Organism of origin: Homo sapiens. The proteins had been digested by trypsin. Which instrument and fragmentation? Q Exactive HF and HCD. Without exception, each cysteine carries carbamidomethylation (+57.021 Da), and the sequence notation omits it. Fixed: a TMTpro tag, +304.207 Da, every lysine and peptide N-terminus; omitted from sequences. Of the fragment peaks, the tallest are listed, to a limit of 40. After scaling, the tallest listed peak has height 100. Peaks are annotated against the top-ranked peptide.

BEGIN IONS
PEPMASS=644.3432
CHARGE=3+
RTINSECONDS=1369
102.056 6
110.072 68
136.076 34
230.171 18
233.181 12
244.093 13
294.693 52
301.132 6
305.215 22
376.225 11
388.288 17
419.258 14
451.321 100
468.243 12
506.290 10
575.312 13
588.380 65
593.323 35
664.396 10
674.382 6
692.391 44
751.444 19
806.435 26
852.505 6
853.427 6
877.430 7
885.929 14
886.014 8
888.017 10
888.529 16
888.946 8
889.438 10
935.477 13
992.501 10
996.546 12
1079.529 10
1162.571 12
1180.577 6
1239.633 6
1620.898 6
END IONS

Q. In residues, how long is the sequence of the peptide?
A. The peptide has 12 residues.

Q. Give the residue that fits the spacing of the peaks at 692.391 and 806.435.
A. The peaks are 114.044 apart, matching asparagine (N) with residue mass 114.043.

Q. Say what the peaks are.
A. 102.056 imm. E, 110.072 imm. H, 136.076 imm. Y, 244.093 int. NE, 294.693 y2²⁺, 301.132 int. YH, 305.215 whole tag, 376.225 y3²⁺, 419.258 b1, 451.321 y1, 506.290 b2, 575.312 b3-H2O, 588.380 y2, 593.323 b3, 664.396 a4, 674.382 b4-H2O, 692.391 b4, 751.444 y3, 806.435 b5, 935.477 b6, 992.501 b7, 996.546 y6, 1079.529 b8, 1162.571 b9-H2O, 1180.577 b9, 1239.633 y8

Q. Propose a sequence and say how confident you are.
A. NSSVNEGSTYHK
Conf.: confident, 99%

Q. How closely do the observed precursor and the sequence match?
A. +1.9 ppm, based on a calculated m/z of 644.3420.